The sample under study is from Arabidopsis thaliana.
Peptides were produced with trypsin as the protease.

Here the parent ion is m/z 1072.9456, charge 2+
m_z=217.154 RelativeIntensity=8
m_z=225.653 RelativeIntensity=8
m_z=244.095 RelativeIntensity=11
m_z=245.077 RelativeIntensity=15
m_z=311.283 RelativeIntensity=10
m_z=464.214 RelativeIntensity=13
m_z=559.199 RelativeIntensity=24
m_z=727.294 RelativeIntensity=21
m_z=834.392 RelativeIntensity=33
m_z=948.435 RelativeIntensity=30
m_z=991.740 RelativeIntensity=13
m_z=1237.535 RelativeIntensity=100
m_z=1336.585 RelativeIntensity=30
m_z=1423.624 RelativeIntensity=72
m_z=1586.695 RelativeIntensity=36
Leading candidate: DEDQAYSVSSDNPSSVSSDR
P(correct): 0.90
Next best: none close
Modified residues: none
Calculated mass: 2143.8778 Da
Error: -0.5 ppm
Backbone bonds with an ion: 8 of 19
Protein's organism: Arabidopsis thaliana
Residues the ladder does not order: D1-E2, D3-A5, S9-D11, P13-V16, S17-R20
What each peak is:
244.10: int. DQ
245.08: b2
464.21: y4
559.20: b5
834.39: y8
948.44: y9
1237.54: y12
1336.59: y13
1423.62: y14
1586.70: y15